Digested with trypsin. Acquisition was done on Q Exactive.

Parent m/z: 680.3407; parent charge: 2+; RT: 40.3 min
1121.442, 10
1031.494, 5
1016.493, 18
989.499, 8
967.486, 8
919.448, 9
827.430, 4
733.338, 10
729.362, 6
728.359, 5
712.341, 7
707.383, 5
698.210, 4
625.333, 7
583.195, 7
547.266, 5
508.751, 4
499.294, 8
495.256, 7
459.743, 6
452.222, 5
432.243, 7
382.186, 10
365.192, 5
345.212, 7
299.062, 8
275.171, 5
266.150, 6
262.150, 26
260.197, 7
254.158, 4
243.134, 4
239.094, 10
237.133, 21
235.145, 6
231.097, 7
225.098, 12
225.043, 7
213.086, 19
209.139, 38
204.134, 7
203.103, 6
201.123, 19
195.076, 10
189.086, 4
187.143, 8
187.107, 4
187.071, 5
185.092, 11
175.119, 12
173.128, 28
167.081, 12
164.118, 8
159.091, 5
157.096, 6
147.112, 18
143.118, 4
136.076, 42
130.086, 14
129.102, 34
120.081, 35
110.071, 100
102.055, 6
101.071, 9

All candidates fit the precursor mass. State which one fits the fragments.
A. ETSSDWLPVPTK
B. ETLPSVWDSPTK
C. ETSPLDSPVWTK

ETLPSVWDSPTK, labeled B. Number of matched b and y ions: 3 for A, 9 for B and 2 for C.

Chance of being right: 0.99
Matched peaks: [(147.11, "y1"), (345.21, "y3"), (432.24, "y4"), (547.27, "y5"), (733.34, "y6"), (919.45, "y8"), (1016.49, "y9"), (508.75, "y9(2+)"), (231.10, "b2"), (129.10, "y1-H2O"), (130.09, "y1-NH3"), (213.09, "b2-H2O"), (102.06, "a1"), (203.10, "a2"), (159.09, "imm(W)")]